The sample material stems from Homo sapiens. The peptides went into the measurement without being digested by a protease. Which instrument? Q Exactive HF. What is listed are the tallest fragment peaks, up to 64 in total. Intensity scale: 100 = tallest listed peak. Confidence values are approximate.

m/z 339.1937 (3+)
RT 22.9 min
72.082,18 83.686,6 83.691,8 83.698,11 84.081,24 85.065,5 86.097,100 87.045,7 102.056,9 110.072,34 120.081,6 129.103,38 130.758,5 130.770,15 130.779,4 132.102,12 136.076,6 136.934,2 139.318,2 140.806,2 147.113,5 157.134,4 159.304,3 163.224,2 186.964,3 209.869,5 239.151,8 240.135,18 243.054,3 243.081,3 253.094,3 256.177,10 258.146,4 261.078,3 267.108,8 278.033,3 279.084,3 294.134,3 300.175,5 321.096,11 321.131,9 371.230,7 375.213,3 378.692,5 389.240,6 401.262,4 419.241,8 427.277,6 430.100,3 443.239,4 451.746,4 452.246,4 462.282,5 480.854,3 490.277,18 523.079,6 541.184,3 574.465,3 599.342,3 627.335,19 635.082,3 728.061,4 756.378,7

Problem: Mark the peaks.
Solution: 132.102 [y1]; 389.240 [y3]; 256.177 [b2]; 419.241 [b3]; 490.277 [b4]; 627.335 [b5]; 756.378 [b6]; 378.692 [b6^2]; 371.230 [y3-H2O]; 239.151 [b2-NH3]; 462.282 [a4]; 599.342 [a5]; 240.135 [internal EK-H2O]; 258.146 [internal EK]; 267.108 [internal HE]; 72.082 [immonium V]; 84.081 [immonium K-NH3]; 86.097 [immonium L/I]; 102.056 [immonium E]; 110.072 [immonium H]; 136.076 [immonium Y]

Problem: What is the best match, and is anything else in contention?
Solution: VRYAHEKL
Confidence: 99%
Other contenders: none close

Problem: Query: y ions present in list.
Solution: y1 and y3.